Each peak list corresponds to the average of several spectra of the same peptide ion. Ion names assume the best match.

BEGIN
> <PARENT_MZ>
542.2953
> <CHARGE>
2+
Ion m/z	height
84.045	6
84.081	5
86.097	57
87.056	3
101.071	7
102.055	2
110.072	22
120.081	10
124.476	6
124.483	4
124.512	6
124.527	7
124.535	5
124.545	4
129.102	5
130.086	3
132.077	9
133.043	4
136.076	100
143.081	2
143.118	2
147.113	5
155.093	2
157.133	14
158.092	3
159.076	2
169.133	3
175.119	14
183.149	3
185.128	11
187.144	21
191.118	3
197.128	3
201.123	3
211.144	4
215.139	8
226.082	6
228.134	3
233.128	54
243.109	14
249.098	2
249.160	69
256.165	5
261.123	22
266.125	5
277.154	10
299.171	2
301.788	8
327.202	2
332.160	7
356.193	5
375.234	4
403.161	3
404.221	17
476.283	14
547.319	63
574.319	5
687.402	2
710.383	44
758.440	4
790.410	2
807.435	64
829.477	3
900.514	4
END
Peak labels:
y1 +R: 175.12
y3 +SL: 375.23
y4 +T: 476.28
y5 +A: 547.32
y6 +Y: 710.38
y7 +P: 807.44
y7^2+: 404.22
b2 +YL: 277.15
y1-NH3: 158.09
y7-NH3: 790.41
b3-H2O: 356.19
a2: 249.16
internal LP-CO: 183.15
internal SL: 201.12
internal LP: 211.14
internal PY-CO: 233.13
internal PY: 261.12
internal PYA: 332.16
imm(L/I): 86.10
imm(Y): 136.08
Best match: YLPYATSLR - 99%
Modified residues: none
Chemical formula: C51H78N12O14
Calculated monoisotopic mass: 1082.5760 Da
Cleavages seen: 6 of 8
Protein: Glutamate--cysteine ligase (gshA, P0A6W9)
Protein positions: 227-235
Organism: Escherichia coli
Order not fixed by the main ion series: Y1-L2, S7-L8

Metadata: The sample was obtained from Escherichia coli. The fragmentation method was HCD.